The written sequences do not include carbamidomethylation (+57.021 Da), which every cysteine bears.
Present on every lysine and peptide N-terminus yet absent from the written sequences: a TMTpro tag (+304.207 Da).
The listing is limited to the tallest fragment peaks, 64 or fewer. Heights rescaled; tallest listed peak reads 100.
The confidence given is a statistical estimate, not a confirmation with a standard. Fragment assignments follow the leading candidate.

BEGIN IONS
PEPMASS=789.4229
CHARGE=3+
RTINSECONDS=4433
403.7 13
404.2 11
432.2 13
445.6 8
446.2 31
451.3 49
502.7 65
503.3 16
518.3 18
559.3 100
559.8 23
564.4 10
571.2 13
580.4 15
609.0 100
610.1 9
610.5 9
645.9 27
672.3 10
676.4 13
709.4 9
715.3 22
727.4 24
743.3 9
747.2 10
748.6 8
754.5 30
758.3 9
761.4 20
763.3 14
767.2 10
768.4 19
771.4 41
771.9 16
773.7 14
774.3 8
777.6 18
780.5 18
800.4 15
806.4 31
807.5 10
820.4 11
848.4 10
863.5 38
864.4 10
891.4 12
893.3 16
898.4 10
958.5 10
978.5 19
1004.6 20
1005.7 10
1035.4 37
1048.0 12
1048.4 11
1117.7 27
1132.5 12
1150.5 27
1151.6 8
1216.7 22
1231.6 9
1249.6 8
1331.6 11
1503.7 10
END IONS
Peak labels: 451.3 = y1 +K, 580.4 = y2 +E, 709.4 = y3 +E, 806.4 = y4 +P, 403.7 = y4++, 863.5 = y5 +G, 978.5 = y6 +D, 1035.4 = y7 +G, 518.3 = y7++, 1150.5 = y8 +D, 1249.6 = y9 +V, 404.2 = b1 +V, 564.4 = b2 +C, 820.4 = b5 +GAQ, 891.4 = b6 +A, 446.2 = b6++, 1004.6 = b7 +L, 502.7 = b7++, 1117.7 = b8 +L, 559.3 = b8++, 1216.7 = b9 +V, 609.0 = b9++, 1331.6 = b10 +D, 1503.7 = b12 +GD, 958.5 = b16++, 1132.5 = y8-H2O, 771.9 = b13-H2O++, 807.5 = y4 iso1, 864.4 = y5 iso1, 1005.7 = b7 iso1, 1151.6 = y8 iso1
Leading candidate: VCGAQALLVDGDGPEEK (near certain)
Precursor mass error: +1.0 ppm; Matched intensity: 61%; Backbone bonds with an ion: 14 of 16; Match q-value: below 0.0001; From protein: RNA polymerase-binding protein RbpA (rbpA, A0A291Q373); Protein's organism: Streptomyces formicae; Observed mass: 2365.247 Da

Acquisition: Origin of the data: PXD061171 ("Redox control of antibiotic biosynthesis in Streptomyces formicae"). The sample under study is from Streptomyces formicae. Experimental condition: material: whole-cell biomass; medium: SFM agar; time: 5 days growth. Enzyme used for proteolysis: trypsin. MS/MS on Orbitrap Eclipse, fragmentation by CID. Fragment m/z values are accurate only to about 0.5.